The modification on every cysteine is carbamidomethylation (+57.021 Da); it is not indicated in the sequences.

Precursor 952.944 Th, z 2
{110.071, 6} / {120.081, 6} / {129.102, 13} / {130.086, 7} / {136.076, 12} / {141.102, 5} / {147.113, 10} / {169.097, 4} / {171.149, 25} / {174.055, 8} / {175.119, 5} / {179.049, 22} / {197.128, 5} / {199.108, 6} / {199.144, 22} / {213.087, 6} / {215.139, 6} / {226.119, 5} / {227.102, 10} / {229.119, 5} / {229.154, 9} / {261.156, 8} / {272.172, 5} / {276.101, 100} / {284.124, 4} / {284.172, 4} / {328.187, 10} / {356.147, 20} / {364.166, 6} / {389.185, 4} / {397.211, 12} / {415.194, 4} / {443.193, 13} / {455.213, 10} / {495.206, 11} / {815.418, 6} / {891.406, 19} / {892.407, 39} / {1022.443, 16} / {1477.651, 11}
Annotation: y(1) = 147.113 | y(3) = 364.166 | y(4) = 495.206 | y(8) = 891.406 | y(9) = 1022.443 | b(2) = 199.144 | b(3) = 328.187 | y(1)-H2O = 129.102 | y(1)-NH3 = 130.086 | a(2) = 171.149 | int(PEE) = 356.147 | int(PGLE) = 397.211 | int(PEEV) = 455.213
Possible peptides:
* VVETPEEVMPGLEMGCK (90%)
PTMs: only the fixed ones
Calculated mass: 1903.8730 Da
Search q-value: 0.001
Precursor neutral mass: 1903.873 Da

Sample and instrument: Species listed for the study: Spodoptera frugiperda and Trichoplusia ni. Experimental condition: strain: Sf21; material: cells; extract: tryptic peptides, high pH reversed-phase prefractionated; method: MaxQuant Andromeda peak list, HCD FTMS. Digestion was done with trypsin. The software merged each recognised isotope cluster into one peak at charge 1.